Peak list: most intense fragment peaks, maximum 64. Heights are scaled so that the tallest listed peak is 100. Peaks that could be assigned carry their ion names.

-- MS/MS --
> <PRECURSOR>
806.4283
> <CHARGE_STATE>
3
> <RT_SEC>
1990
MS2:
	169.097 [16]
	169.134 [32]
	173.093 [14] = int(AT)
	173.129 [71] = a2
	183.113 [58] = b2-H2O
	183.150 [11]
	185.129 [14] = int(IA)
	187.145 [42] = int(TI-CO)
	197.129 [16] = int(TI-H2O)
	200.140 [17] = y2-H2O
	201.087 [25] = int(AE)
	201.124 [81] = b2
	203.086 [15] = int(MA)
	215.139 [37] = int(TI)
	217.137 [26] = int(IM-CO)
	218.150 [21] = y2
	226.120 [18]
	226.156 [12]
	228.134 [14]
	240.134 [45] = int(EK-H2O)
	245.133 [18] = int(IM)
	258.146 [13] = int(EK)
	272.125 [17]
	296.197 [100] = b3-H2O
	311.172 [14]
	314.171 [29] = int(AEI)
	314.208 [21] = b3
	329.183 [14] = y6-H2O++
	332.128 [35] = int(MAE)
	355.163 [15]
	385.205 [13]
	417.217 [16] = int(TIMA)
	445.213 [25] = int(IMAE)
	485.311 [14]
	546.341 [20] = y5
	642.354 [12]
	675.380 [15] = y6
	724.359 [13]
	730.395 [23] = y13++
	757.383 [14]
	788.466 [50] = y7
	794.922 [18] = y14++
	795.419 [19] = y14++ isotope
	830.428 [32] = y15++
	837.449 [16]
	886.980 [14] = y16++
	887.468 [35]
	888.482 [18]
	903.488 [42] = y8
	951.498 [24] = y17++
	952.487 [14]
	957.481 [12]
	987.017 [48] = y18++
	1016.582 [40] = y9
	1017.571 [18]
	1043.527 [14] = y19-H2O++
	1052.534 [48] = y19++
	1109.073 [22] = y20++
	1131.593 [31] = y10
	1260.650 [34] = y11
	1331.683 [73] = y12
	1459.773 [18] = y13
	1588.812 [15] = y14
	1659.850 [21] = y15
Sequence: VTIMAEIAEKAEDIDIERATAK
Posterior probability: 99%
Modifications: none | Explained intensity: 81% | Protein match: ATP synthase epsilon chain (atpC, A0A0K2G708) | Protein positions: 76-97 | Neutral mass: 2416.263 Da | Stretches of unproven order: V1-T2, R18-T20, A21-K22

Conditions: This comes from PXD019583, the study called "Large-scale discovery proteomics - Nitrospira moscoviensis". The analysed material came from Nitrospira moscoviensis. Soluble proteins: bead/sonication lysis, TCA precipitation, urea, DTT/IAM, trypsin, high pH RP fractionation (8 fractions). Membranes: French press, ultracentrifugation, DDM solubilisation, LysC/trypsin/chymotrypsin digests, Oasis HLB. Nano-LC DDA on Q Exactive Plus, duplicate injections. Proteins were cut into peptides with trypsin.